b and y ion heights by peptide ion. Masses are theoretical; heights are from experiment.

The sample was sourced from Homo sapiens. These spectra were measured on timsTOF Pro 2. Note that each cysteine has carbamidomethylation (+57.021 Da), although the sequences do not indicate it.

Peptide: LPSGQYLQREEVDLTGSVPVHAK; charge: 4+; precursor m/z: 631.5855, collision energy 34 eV
218.150, 79 y2+ | 355.198, 73 b4+ | 355.209, 64 y3+ | 454.277, 71 y4+ | 551.330, 41 y5+ | 586.807, 85 b10++ | 650.398, 69 y6+ | 651.328, 95 b11++
700.862, 100 b12++ | 737.430, 32 y7+ | 758.376, 74 b13++ | 794.452, 32 y8+ | 895.500, 16 y9+

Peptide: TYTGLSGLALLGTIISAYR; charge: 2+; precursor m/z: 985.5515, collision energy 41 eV
366.166, 95 b3+ | 496.251, 100 y4+ | 536.271, 13 b5+ | 623.304, 64 b6+ | 680.325, 63 b7+ | 722.420, 58 y6+ | 793.409, 53 b8+ | 823.467, 63 y7+
864.446, 52 b9+ | 880.489, 33 y8+ | 977.530, 59 b10+ | 993.573, 45 y9+ | 1090.614, 11 b11+ | 1106.657, 40 y10+ | 1177.694, 22 y11+ | 1604.937, 93 y16+
1632.921, 58 b17+

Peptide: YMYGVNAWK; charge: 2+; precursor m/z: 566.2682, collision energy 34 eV
295.111, 31 b2+ | 404.229, 47 y3+ | 518.272, 64 y4+ | 617.341, 60 y5+ | 674.362, 94 y6+ | 837.425, 98 y7+ | 968.466, 100 y8+

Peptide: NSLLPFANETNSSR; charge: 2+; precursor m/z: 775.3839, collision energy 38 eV
315.166, 100 b3+ | 428.250, 65 b4+ | 564.274, 83 y5+ | 807.359, 75 y7+ | 1025.465, 38 y9+ | 1122.517, 70 y10+ | 1235.601, 51 y11+

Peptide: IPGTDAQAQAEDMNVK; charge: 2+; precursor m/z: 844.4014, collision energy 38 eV
360.224, 81 y3+ | 369.213, 86 b4+ | 491.265, 88 y4+ | 754.373, 73 b8+ | 882.432, 60 b9+ | 934.430, 87 y8+ | 1005.467, 55 y9+ | 1082.511, 100 b11+
1204.563, 73 y11+ | 1420.637, 12 y13+

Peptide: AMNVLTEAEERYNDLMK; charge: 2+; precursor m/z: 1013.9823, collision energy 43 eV
317.128, 100 b3+ | 391.237, 39 y3+ | 416.196, 33 b4+ | 529.280, 42 b5+ | 630.328, 81 b6+ | 783.371, 51 y6+ | 1068.514, 46 y8+ | 1611.768, 74 y13+

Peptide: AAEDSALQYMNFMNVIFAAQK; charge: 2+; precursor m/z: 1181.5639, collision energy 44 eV
272.124, 50 b3+ | 275.171, 60 y2+ | 346.208, 99 y3+ | 417.246, 70 y4+ | 545.220, 20 b6+ | 564.314, 100 y5+ | 658.304, 58 b7+ | 677.398, 68 y6+
776.466, 48 y7+ | 786.363, 55 b8+ | 890.509, 38 y8+ | 949.426, 64 b9+ | 1021.550, 20 y9+ | 1080.467, 47 b10+ | 1168.618, 62 y10+ | 1194.510, 39 b11+
1282.661, 20 y11+ | 1341.578, 46 b12+ | 1413.702, 50 y12+ | 1685.730, 21 b15+

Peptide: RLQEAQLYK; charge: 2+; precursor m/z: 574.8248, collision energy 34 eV
270.192, 100 b2+ | 310.176, 33 y2+ | 527.294, 52 b4+ | 551.319, 42 y4+ | 598.331, 34 b5+ | 726.389, 88 b6+ | 839.473, 44 b7+ | 1002.537, 27 b8+

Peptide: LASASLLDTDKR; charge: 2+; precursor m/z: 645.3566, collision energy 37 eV
303.214, 46 y2+ | 343.198, 44 b4+ | 418.241, 66 y3+ | 519.289, 98 y4+ | 634.315, 84 y5+ | 747.400, 100 y6+ | 860.484, 46 y7+ | 947.516, 89 y8+
1018.553, 65 y9+ | 1105.585, 41 y10+ | 1176.622, 56 y11+